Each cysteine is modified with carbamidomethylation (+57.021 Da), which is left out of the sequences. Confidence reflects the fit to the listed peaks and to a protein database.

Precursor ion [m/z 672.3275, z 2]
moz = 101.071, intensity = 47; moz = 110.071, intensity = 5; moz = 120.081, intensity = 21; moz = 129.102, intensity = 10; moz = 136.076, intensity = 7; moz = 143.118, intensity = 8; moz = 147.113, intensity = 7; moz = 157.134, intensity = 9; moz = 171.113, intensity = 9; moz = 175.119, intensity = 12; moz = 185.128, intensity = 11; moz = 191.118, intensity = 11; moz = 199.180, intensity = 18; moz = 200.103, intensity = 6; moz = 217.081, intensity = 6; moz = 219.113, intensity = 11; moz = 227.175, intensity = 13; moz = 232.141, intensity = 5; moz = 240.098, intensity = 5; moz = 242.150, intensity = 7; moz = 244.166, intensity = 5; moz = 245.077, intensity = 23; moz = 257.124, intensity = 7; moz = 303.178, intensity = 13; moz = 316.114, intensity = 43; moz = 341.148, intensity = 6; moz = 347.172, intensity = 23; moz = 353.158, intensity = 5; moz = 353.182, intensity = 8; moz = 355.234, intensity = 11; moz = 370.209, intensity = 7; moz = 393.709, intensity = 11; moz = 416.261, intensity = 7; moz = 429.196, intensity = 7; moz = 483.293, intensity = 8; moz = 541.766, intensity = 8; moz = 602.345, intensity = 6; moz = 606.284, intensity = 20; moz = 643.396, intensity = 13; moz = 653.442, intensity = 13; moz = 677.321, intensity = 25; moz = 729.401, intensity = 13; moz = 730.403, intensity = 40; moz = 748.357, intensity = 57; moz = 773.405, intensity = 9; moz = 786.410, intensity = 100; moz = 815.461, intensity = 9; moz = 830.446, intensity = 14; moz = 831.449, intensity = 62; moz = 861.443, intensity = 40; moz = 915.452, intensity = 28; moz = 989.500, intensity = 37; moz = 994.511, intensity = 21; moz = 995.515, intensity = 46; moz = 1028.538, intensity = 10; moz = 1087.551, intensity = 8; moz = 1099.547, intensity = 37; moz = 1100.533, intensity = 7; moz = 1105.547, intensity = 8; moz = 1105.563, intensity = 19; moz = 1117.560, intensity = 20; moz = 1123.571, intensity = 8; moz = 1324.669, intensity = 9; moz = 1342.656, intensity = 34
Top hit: DEALEPAELNSR [probable]
Modifications: none; Monoisotopic mass: 1342.6365 Da; Precursor mass error: +3.0 ppm; Share of listed intensity explained: 21%; Backbone bonds with an ion: 5 of 11
Peak annotations:
moz = 101.071, intensity = 47, annotation = n/a; moz = 110.071, intensity = 5, annotation = n/a; moz = 120.081, intensity = 21, annotation = n/a; moz = 129.102, intensity = 10, annotation = n/a; moz = 136.076, intensity = 7, annotation = n/a; moz = 143.118, intensity = 8, annotation = n/a; moz = 147.113, intensity = 7, annotation = n/a; moz = 157.134, intensity = 9, annotation = n/a; moz = 171.113, intensity = 9, annotation = n/a; moz = 175.119, intensity = 12, annotation = y1; moz = 185.128, intensity = 11, annotation = n/a; moz = 191.118, intensity = 11, annotation = n/a; moz = 199.180, intensity = 18, annotation = n/a; moz = 200.103, intensity = 6, annotation = n/a; moz = 217.081, intensity = 6, annotation = a2; moz = 219.113, intensity = 11, annotation = n/a; moz = 227.175, intensity = 13, annotation = n/a; moz = 232.141, intensity = 5, annotation = n/a; moz = 240.098, intensity = 5, annotation = n/a; moz = 242.150, intensity = 7, annotation = n/a; moz = 244.166, intensity = 5, annotation = n/a; moz = 245.077, intensity = 23, annotation = b2; moz = 257.124, intensity = 7, annotation = n/a; moz = 303.178, intensity = 13, annotation = n/a; moz = 316.114, intensity = 43, annotation = b3; moz = 341.148, intensity = 6, annotation = n/a; moz = 347.172, intensity = 23, annotation = n/a; moz = 353.158, intensity = 5, annotation = n/a; moz = 353.182, intensity = 8, annotation = n/a; moz = 355.234, intensity = 11, annotation = n/a; moz = 370.209, intensity = 7, annotation = n/a; moz = 393.709, intensity = 11, annotation = y7²⁺; moz = 416.261, intensity = 7, annotation = n/a; moz = 429.196, intensity = 7, annotation = b4; moz = 483.293, intensity = 8, annotation = n/a; moz = 541.766, intensity = 8, annotation = n/a; moz = 602.345, intensity = 6, annotation = n/a; moz = 606.284, intensity = 20, annotation = n/a; moz = 643.396, intensity = 13, annotation = n/a; moz = 653.442, intensity = 13, annotation = n/a; moz = 677.321, intensity = 25, annotation = n/a; moz = 729.401, intensity = 13, annotation = n/a; moz = 730.403, intensity = 40, annotation = n/a; moz = 748.357, intensity = 57, annotation = n/a; moz = 773.405, intensity = 9, annotation = n/a; moz = 786.410, intensity = 100, annotation = y7; moz = 815.461, intensity = 9, annotation = n/a; moz = 830.446, intensity = 14, annotation = n/a; moz = 831.449, intensity = 62, annotation = n/a; moz = 861.443, intensity = 40, annotation = n/a; moz = 915.452, intensity = 28, annotation = y8; moz = 989.500, intensity = 37, annotation = n/a; moz = 994.511, intensity = 21, annotation = n/a; moz = 995.515, intensity = 46, annotation = n/a; moz = 1028.538, intensity = 10, annotation = y9; moz = 1087.551, intensity = 8, annotation = n/a; moz = 1099.547, intensity = 37, annotation = n/a; moz = 1100.533, intensity = 7, annotation = n/a; moz = 1105.547, intensity = 8, annotation = n/a; moz = 1105.563, intensity = 19, annotation = n/a; moz = 1117.560, intensity = 20, annotation = n/a; moz = 1123.571, intensity = 8, annotation = n/a; moz = 1324.669, intensity = 9, annotation = n/a; moz = 1342.656, intensity = 34, annotation = n/a

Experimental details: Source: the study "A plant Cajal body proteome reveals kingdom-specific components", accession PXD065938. Material from Nicotiana benthamiana was analysed. Sample conditions: material: leaf nuclear fractions and isolated Cajal bodies; extract: fluorescence-activated sorted nuclei and particles, crosslink reversed; method: label-free, Orbitrap Exploris 480, top20 HCD; pooled peak list. Protease used: trypsin. Fragment peaks have been charge-reduced to 1+ wherever their charge could be determined.